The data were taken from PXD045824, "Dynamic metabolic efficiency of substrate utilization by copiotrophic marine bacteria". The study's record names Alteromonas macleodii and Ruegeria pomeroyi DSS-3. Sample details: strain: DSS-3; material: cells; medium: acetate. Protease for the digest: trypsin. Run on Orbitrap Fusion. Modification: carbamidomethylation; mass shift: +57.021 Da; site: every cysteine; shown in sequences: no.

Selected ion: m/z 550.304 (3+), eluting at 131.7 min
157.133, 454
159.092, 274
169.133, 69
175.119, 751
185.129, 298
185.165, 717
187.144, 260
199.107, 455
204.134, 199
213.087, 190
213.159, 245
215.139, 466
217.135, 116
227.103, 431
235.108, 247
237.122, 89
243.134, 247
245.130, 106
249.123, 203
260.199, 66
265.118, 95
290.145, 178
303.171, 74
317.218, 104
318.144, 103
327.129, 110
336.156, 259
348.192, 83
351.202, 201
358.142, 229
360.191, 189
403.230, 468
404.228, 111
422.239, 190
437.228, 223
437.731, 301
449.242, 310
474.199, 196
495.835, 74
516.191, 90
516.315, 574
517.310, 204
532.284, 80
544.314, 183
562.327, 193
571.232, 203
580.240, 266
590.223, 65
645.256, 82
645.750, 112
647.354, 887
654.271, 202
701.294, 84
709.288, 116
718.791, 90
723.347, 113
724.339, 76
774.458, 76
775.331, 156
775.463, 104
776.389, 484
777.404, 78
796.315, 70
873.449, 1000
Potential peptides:
  LTYALLTPEMLLDR - secure, 99%
Modified residues: none; Elemental formula: C75H125N17O22S; Intensity explained: 61%; Backbone bonds with an ion: 10 of 13; Taxon: Ruegeria pomeroyi; Observed mass: 1647.890 Da
Ion assignments: 157.133 internal AL-CO, 175.119 y1, 185.129 internal AL, 187.144 a2, 199.107 internal TP, 215.139 b2, 217.135 internal ML-CO, 227.103 internal PE, 235.108 internal YA, 237.122 internal TY-CO, 245.130 internal ML, 265.118 internal TY, 290.145 y2, 318.144 internal TYA-H2O, 336.156 internal TYA, 348.192 internal YAL, 358.142 internal PEM, 360.191 b3-H2O, 403.230 y3, 437.228 y7++, 449.242 b4, 516.315 y4, 544.314 b5-H2O, 562.327 b5, 647.354 y5, 776.389 y6, 873.449 y7